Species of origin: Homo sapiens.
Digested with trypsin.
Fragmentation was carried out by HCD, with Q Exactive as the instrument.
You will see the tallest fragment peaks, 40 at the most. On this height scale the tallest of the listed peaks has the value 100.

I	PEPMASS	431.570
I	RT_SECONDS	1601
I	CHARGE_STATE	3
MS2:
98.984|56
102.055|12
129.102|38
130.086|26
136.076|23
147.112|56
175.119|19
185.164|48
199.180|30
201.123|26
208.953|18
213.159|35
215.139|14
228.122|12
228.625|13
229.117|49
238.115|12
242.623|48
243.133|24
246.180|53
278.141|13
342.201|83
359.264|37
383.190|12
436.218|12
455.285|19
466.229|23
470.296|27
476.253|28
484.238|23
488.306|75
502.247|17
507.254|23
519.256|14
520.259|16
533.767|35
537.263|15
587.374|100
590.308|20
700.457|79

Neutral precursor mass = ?
Mass (neutral) 1291.688 Da, computed as (m/z − 1.00728) × 3.

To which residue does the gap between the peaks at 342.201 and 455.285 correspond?
The residue matching the gap of 113.084 is leucine or isoleucine (L/I), residue mass 113.084.

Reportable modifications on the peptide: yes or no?
No reportable modification.

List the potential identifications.
LLDLYASGERR
Certainty: almost certain, 99%

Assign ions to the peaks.
E immonium = 102.055, Y immonium = 136.076, y1 = 175.119, a2 = 199.180, b3 = 342.201, b4 = 455.285, y8^2 = 476.253, y9^2 = 533.767, y10^2 = 590.308

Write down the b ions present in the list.
b3 and b4.